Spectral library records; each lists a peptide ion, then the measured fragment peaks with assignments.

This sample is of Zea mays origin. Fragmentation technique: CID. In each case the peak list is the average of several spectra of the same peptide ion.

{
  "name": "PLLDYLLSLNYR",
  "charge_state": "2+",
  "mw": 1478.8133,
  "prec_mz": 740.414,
  "mz_array": [765.414, 652.331, 878.496, 1156.584, 439.247, 1041.559, 1269.667, 602.309, 715.391, 574.314, 324.222, 565.300, 828.473, 687.397, 211.139, 452.219, 731.896, 731.399, 489.226, 1382.751, 815.449, 800.476, 915.505, 183.145, 338.175, 477.262, 421.238, 342.196, 697.375, 748.390, 584.299, 897.496, 619.341, 696.870],
  "intensity_array": [100, 89, 68, 56, 51, 45, 43, 41, 39, 26, 19, 19, 18, 16, 15, 13, 11, 9, 8, 7, 7, 7, 6, 5, 5, 5, 4, 4, 4, 4, 4, 3, 3, 3],
  "ion": ["y6", "y5", "y7", "y9", "b4", "y8", "y10", "b5", "b6", "a5", "b3", "y4", "b7", "a6", "b2", "y3", "precursor-NH3²⁺", "precursor-H2O²⁺", "", "y11", "", "a7", "b8", "a2", "y2", "YLLS internal", "b4-H2O", "LLD internal", "b6-H2O", "y6-NH3", "b5-H2O", "b8-H2O", "", ""]
}
Probability: 99%

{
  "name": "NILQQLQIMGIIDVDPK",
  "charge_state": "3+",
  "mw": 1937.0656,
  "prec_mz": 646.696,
  "mz_array": [856.466, 686.360, 987.503, 838.465, 597.327, 710.409, 573.278, 951.548, 244.161, 799.444, 1100.586, 895.359, 458.252, 821.439, 469.270, 994.427, 613.312, 744.348, 341.213, 682.412, 934.521, 498.262, 727.433, 359.187, 580.298, 200.135, 693.384, 1228.644, 594.313, 443.206, 494.257, 353.175, 1139.607, 838.331, 734.406],
  "intensity_array": [100, 63, 60, 48, 43, 40, 31, 22, 21, 16, 15, 15, 13, 13, 13, 12, 12, 12, 11, 11, 11, 11, 10, 10, 10, 9, 9, 8, 8, 7, 6, 6, 6, 5, 4],
  "ion": ["y8", "y6", "y9", "b7", "b5", "b6", "y5", "b8", "y2", "y7", "y10", "", "y4", "b7-NH3", "b4", "", "", "", "b3", "a6", "b8-NH3", "QQLQ internal", "", "y3", "b5-NH3", "a2", "b6-NH3", "y11", "", "IDVD internal", "y9²⁺", "", "b10", "", ""]
}
Probability: 99%